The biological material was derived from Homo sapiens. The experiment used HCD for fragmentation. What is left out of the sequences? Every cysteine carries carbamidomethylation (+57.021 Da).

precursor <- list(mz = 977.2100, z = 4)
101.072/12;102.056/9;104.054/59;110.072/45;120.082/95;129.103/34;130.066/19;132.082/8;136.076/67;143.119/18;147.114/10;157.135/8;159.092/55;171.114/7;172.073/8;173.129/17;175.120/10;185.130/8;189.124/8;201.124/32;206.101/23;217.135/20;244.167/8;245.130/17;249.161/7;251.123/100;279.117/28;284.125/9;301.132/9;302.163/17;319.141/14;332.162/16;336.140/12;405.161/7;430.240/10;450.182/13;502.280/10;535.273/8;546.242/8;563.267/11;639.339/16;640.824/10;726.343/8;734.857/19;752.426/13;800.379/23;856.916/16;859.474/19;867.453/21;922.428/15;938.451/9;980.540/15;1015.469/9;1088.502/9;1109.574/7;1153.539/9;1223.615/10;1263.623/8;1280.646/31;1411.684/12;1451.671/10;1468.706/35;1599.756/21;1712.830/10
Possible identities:
* MFGNLQGLTMHVGDEVNWYLMGMGNEIDLHTVHF (60%)
Precursor neutral mass: 3904.811 Da
Interpreted peaks: immonium Q = 101.07 | immonium E = 102.06 | immonium M = 104.05 | immonium H = 110.07 | immonium F = 120.08 | immonium Y = 136.08 | int(GL-28) = 143.12 | immonium W = 159.09 | int(GL) = 171.11 | int(GN) = 172.07 | int(TV-28) = 173.13 | int(TV) = 201.12 | a2 = 251.12 | b2 = 279.12 | int(NW) = 301.13 | int(FGN) = 319.14 | b3 = 336.14 | b4 = 450.18 | a5 = 535.27 | b5-17 = 546.24 | b5 = 563.27 | y18^3 = 726.34 | b17^2 = 922.43 | b18^2 = 1015.47 | b20^2 = 1153.54 | y11-18 = 1263.62 | y13-18 = 1451.67